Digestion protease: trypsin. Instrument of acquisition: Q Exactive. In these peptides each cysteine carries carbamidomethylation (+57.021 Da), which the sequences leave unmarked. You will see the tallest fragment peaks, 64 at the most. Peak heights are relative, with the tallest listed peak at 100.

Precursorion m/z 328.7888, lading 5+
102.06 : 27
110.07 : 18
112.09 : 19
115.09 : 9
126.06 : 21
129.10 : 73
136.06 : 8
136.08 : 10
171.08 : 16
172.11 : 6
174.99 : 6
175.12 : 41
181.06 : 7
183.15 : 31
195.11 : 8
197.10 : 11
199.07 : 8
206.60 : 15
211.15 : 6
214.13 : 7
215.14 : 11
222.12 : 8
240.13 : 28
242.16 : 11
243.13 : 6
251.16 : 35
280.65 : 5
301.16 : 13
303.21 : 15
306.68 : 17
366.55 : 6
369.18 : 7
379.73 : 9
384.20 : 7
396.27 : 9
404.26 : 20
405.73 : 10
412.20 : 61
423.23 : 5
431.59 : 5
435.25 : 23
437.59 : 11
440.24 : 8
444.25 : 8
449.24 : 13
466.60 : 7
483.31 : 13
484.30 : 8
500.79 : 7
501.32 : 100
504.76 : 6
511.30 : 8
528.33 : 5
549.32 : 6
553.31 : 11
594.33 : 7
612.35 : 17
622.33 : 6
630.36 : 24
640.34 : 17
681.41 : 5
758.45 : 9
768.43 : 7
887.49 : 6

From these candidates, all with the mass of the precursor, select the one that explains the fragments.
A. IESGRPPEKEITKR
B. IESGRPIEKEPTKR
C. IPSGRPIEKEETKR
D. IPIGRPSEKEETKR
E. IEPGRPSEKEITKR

IESGRPIEKEPTKR (B). Matched b and y ions: 10 for A, 17 for B, 5 for C, 4 for D and 6 for E.

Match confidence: 99%
Explained peaks: 102.06 -> Imm-E, 112.09 -> Imm-R-17, 175.12 -> y1, 183.15 -> internal-PI-28, 211.15 -> internal-PI, 214.13 -> internal-GR, 215.14 -> a2, 242.16 -> y4-18^2+, 243.13 -> b2, 251.16 -> y4^2+, 301.16 -> internal-SGR, 303.21 -> y2, 306.68 -> y5-18^2+, 366.55 -> y9^3+, 369.18 -> b4-18, 379.73 -> y6^2+, 404.26 -> y3, 435.25 -> y7-18^2+, 437.59 -> y11^3+, 444.25 -> y7^2+, 466.60 -> y12^3+, 483.31 -> y4-18, 484.30 -> y4-17, 500.79 -> y8^2+, 501.32 -> y4, 549.32 -> y9^2+, 612.35 -> y5-18, 622.33 -> b6-18, 630.36 -> y5, 640.34 -> b6, 758.45 -> y6, 887.49 -> y7